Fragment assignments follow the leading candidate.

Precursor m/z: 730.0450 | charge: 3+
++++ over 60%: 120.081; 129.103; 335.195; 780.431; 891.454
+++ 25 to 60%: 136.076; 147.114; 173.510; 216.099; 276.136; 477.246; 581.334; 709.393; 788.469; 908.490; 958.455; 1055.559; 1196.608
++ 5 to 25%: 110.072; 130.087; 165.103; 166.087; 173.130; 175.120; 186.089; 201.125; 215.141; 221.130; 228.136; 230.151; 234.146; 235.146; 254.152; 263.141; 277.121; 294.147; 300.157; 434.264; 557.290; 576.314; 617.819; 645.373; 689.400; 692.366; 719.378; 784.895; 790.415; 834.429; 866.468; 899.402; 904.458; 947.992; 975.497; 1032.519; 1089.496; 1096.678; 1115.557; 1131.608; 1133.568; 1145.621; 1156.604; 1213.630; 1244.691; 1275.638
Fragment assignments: y1 = 147.11; y2 = 234.15; y3 = 335.20; y4 = 434.26; y5 = 581.33; y6 = 709.39; y7 = 780.43; y8 = 908.49; y9 = 1055.56; y10 = 1156.60; y11 = 1213.63; b2 = 230.15; b6 = 719.38; b7 = 790.42; b8 = 904.46; b9 = 975.50; b10 = 1032.52; b11 = 1133.57; y1-H2O = 129.10; y1-NH3 = 130.09; y6-NH3 = 692.37; y11-NH3 = 1196.61; b11-H2O = 1115.56; int. VT-CO = 173.13; int. AN = 186.09; int. VT = 201.13; int. NL = 228.14; int. FQ = 276.14; imm F = 120.08
Top hit: TKFDNLANAGTFQAQFVTSK
How sure: very high
Molecular formula: C98H150N26O31
Monoisotopic mass: 2187.0960 Da
Error: +7.8 ppm
Matched intensity: 54%
From protein: Sulfite reductase [NADPH] flavoprotein component (MET10, P39692)
Protein's organism: Saccharomyces cerevisiae
Measured neutral mass: 2187.113 Da

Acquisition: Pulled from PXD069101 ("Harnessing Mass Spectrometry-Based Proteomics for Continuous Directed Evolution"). Sample species: Saccharomyces cerevisiae. Conditions of this sample: method: nano C18 LC, Orbitrap Fusion DDA, label-free. Cleaved with trypsin. Precursors were fragmented using HCD.